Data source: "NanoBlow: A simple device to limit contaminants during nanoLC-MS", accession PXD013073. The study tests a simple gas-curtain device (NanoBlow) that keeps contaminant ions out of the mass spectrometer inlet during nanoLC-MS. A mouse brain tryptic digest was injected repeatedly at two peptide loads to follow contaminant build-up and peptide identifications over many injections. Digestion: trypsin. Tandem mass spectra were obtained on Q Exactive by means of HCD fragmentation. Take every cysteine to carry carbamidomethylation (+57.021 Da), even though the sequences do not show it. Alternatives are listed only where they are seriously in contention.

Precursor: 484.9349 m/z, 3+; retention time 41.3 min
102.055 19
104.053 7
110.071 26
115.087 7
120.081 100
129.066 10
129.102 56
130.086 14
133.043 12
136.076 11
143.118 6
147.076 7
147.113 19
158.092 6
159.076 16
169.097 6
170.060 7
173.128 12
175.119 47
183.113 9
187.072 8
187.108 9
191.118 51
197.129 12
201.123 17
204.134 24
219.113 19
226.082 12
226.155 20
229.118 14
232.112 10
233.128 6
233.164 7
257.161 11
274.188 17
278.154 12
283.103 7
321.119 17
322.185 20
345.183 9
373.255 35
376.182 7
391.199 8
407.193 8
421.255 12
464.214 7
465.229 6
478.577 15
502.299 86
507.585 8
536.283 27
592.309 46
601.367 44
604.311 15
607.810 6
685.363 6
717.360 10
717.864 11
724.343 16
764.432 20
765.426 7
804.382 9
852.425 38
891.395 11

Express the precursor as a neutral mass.
In daltons, 1451.783, from (m/z − 1.00728) × 3.

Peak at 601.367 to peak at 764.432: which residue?
It works out to 163.065, which fits tyrosine (Y) (residue mass 163.063).

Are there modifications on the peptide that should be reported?
Nope.

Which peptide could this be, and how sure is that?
{"KPPPDGPYVEVVR": "99%"}

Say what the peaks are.
* 175.119 = y1+
* 274.188 = y2+
* 373.255 = y3+
* 502.299 = y4+
* 601.367 = y5+
* 764.432 = y6+
* 226.155 = b2+
* 592.309 = b6+
* 345.183 = b7++
* 852.425 = b8+
* 158.092 = y1-NH3+
* 257.161 = y2-NH3+
* 407.193 = int. PPPD
* 464.214 = int. PPPDG
* 102.055 = Imm-E
* 136.076 = Imm-Y

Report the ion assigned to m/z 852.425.
m/z 852.425, ion b8+, the first 8 residues (KPPPDGPY), charge 1+.

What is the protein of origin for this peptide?
Glutathione S-transferase A4 (Gsta4, P24472), residues 205 to 217.

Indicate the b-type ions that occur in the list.
b2, b6, b7 and b8.